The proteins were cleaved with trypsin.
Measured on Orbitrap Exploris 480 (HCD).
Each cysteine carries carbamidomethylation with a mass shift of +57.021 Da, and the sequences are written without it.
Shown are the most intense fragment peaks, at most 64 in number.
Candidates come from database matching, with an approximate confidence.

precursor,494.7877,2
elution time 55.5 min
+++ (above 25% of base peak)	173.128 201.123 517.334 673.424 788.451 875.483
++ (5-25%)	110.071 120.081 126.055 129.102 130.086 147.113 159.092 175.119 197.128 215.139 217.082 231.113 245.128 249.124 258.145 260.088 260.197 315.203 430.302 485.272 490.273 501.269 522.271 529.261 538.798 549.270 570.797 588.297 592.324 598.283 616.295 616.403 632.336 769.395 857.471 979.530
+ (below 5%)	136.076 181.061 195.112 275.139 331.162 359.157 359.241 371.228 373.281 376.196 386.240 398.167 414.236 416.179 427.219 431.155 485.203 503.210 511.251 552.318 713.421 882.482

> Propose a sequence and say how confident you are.
ISDGVSGLLK
Est. probability: 0.99

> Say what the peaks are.
y1 = 147.113, y2 = 260.197, y3 = 373.281, y4 = 430.302, y5 = 517.334, y6 = 616.403, y7 = 673.424, y8 = 788.451, y9 = 875.483, b2 = 201.123, b7 = 616.295, y1-H2O = 129.102, y1-NH3 = 130.086, y9-H2O = 857.471, b7-H2O = 598.283, a2 = 173.128, a7 = 588.297, internal SGL = 258.145, internal SDG = 260.088, internal SDGV = 359.157, internal SGLL = 371.228